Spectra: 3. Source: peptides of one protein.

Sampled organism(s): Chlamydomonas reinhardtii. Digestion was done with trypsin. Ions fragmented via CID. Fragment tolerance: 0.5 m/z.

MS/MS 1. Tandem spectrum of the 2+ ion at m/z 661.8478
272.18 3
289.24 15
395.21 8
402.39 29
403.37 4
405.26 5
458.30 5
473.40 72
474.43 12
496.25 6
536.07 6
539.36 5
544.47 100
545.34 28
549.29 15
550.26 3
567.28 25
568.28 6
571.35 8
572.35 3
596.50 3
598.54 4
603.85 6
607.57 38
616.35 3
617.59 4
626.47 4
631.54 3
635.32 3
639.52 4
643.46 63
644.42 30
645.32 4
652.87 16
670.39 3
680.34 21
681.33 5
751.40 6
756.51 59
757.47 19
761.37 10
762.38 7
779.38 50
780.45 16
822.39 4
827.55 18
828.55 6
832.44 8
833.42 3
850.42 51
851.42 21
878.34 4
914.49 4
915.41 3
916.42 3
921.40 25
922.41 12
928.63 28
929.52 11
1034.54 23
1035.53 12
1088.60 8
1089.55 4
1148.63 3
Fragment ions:
* 272.18 = y2-NH3+
* 289.24 = y2+
* 395.21 = b3+
* 402.39 = y3+
* 403.37 = y3+ iso1
* 473.40 = y4+
* 474.43 = y4+ iso1
* 496.25 = b4+
* 539.36 = a5+
* 544.47 = y5+
* 545.34 = y5+ iso1
* 549.29 = b5-H2O+
* 567.28 = b5+
* 568.28 = b5+ iso1
* 643.46 = y6+
* 644.42 = y6+ iso1
* 652.87 = precursor-H2O++
* 680.34 = b6+
* 681.33 = b6+ iso1
* 751.40 = a7+
* 756.51 = y7+
* 757.47 = y7+ iso1
* 761.37 = b7-H2O+
* 779.38 = b7+
* 780.45 = b7+ iso1
* 827.55 = y8+
* 828.55 = y8+ iso1
* 832.44 = b8-H2O+
* 833.42 = b8-H2O+ iso1
* 850.42 = b8+
* 851.42 = b8+ iso1
* 921.40 = b9+
* 922.41 = b9+ iso1
* 928.63 = y9+
* 929.52 = y9+ iso1
* 1034.54 = b10+
* 1035.53 = b10+ iso1
* 1088.60 = y10+
* 1089.55 = y10+ iso1
* 1148.63 = b11+
Peptide call: AYC(cam)TALVAALNR (confidence 0.99)

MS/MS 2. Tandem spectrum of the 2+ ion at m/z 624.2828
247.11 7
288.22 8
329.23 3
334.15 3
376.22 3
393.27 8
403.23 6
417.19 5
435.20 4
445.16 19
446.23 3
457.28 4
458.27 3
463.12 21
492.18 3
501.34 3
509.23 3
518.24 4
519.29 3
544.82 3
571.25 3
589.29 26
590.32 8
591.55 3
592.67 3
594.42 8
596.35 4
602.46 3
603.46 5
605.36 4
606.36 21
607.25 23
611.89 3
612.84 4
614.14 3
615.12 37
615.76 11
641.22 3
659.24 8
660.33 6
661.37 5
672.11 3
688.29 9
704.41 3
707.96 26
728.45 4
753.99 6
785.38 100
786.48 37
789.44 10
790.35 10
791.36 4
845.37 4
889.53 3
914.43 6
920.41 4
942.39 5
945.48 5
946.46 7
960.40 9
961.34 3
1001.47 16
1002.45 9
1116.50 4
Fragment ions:
* 247.11 = b2+
* 288.22 = y2+
* 334.15 = b3+
* 393.27 = y7++
* 403.23 = y3+
* 435.20 = a4+
* 445.16 = b4-H2O+
* 446.23 = b4-H2O+ iso1
* 463.12 = b4+
* 571.25 = y5-H2O+
* 589.29 = y5+
* 590.32 = y5+ iso1
* 615.12 = precursor-H2O++
* 641.22 = b6-H2O+
* 659.24 = b6+
* 688.29 = y6+
* 785.38 = y7+
* 786.48 = y7+ iso1
* 845.37 = b8+
* 914.43 = y8+
* 942.39 = b9-H2O+
* 960.40 = b9+
* 961.34 = b9+ iso1
* 1001.47 = y9+
* 1002.45 = y9+ iso1
* 1116.50 = y10+
Peptide call: MDSEPVGEDLR (confidence 0.99)

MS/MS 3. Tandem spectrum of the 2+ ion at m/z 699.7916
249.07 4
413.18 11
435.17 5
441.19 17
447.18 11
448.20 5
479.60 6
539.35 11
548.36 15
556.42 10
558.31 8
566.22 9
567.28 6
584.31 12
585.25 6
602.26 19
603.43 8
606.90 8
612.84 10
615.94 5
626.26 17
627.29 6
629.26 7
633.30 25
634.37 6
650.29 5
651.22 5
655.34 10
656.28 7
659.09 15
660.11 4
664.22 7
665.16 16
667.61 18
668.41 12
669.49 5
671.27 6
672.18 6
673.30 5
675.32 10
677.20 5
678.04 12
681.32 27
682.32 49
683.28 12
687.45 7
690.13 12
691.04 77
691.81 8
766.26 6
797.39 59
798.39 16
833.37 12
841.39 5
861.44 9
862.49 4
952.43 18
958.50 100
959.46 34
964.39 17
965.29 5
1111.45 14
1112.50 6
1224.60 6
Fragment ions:
* 435.17 = b3+
* 447.18 = y4+
* 556.42 = y10++
* 558.31 = y5-H2O+
* 566.22 = b4+
* 606.90 = y11++
* 633.30 = y6+
* 634.37 = y6+ iso1
* 677.20 = b5-H2O+
* 691.04 = precursor-H2O++
* 766.26 = b6+
* 833.37 = y8+
* 952.43 = b8+
* 964.39 = y9+
* 965.29 = y9+ iso1
* 1111.45 = y10+
* 1112.50 = y10+ iso1
* 1224.60 = b11+
Peptide call: WTM(ox)MEAGESGQR (confidence 0.98)

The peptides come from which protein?
Uncharacterized protein (CHLRE_01g054850v5, A0A2K3E8A6).

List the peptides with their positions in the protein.
WTMMEAGESGQR (102-113), MDSEPVGEDLR (189-199), AYCTALVAALNR (204-215).

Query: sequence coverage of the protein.
35 of 228 residues, which is 15%.